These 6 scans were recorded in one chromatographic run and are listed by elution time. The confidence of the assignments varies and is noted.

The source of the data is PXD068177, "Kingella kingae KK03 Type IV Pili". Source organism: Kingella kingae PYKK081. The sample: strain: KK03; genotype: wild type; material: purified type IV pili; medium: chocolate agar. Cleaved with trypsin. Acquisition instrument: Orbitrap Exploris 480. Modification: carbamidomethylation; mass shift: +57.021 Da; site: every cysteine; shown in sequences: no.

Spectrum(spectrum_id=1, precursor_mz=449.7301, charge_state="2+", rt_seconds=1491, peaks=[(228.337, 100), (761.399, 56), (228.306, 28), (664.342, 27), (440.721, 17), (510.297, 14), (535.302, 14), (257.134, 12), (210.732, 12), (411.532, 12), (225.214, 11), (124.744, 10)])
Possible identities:
#1 HPEVFNR | 90%
Explained peaks:
m/z 761.399: y6
m/z 664.342: y5
m/z 440.721: p-H2O^2+
m/z 535.302: y4

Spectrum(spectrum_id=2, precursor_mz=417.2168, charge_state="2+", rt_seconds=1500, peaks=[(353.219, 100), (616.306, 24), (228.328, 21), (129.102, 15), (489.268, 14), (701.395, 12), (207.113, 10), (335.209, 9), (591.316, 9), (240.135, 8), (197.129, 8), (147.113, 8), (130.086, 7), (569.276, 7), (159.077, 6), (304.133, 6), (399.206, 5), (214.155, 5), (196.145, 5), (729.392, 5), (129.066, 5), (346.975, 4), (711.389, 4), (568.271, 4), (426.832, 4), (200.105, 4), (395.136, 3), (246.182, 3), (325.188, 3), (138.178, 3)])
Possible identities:
#1 TGWRGEK | 35%
#2 something unlisted | 65%
Explained peaks:
m/z 129.102: y1-H2O
m/z 489.268: y4
m/z 147.113: y1
m/z 130.086: y1-NH3
m/z 159.077: b2

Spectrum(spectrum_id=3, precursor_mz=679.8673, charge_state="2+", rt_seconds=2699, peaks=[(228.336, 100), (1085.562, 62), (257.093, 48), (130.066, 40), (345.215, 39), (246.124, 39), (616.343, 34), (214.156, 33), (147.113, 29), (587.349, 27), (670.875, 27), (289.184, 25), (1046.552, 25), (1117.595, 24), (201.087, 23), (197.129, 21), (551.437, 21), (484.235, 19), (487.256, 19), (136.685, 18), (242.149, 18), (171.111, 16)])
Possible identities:
#1 QLAETSIAQQAAK | 90%
Explained peaks:
m/z 616.343: y6
m/z 214.156: a2
m/z 147.113: y1
m/z 670.875: p-H2O^2+
m/z 289.184: y3
m/z 1046.552: y10
m/z 1117.595: y11
m/z 242.149: b2

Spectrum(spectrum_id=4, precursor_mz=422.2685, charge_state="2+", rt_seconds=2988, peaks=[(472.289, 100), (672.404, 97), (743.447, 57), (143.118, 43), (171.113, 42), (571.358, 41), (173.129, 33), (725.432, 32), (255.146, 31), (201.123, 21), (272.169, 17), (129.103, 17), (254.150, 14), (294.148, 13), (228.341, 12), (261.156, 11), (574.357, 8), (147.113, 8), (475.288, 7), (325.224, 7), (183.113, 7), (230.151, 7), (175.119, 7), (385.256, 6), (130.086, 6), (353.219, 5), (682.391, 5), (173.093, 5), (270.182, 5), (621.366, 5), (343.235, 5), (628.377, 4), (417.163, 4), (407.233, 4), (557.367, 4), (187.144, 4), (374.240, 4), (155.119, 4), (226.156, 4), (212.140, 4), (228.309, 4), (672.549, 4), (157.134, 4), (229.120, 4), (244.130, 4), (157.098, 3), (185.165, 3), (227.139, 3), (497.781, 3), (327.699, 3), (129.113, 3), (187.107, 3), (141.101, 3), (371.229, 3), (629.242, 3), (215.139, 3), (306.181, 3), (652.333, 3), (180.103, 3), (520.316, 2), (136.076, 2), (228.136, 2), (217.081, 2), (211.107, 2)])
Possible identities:
#1 VGLVTINK | 85%
#2 something unlisted | 15%
Explained peaks:
m/z 129.103: a2
m/z 261.156: y2
m/z 574.357: y5
m/z 147.113: y1
m/z 475.288: y4
m/z 130.086: y1-NH3
m/z 270.182: b3
m/z 374.240: y3
m/z 244.130: y2-NH3
m/z 157.098: b2

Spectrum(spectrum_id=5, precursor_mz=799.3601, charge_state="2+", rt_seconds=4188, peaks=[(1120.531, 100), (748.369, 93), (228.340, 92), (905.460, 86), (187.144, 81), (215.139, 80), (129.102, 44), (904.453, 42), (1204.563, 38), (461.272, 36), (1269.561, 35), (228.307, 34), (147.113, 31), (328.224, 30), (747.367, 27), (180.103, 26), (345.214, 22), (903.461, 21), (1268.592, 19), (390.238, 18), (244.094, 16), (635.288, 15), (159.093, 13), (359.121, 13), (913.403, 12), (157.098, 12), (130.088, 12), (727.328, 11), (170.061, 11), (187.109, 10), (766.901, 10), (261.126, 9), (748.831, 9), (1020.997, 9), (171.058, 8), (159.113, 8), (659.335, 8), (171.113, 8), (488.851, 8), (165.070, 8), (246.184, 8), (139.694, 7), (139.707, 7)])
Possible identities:
#1 QDDVNIWGDGSTYK | 80%
#2 something unlisted | 20%
Explained peaks:
m/z 129.102: y1-H2O
m/z 147.113: y1
m/z 244.094: b2
m/z 159.093: immonium W
m/z 359.121: b3
m/z 913.403: y8
m/z 130.088: y1-NH3
m/z 727.328: y7

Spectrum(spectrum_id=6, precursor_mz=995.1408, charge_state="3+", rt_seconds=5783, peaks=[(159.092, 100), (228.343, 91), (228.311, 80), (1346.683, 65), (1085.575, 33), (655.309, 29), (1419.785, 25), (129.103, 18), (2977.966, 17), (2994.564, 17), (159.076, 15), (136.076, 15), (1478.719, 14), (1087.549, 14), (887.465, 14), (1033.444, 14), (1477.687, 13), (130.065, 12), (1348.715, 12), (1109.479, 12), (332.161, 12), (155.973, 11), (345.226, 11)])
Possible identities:
#1 SLGNIFMANSDVAWMPYAQNAIDEGLR | 60%
#2 something unlisted | 40%
Explained peaks:
m/z 159.092: immonium W
m/z 1346.683: y12
m/z 136.076: immonium Y
m/z 887.465: y8
m/z 1477.687: y13
m/z 332.161: internal PYA
m/z 345.226: y3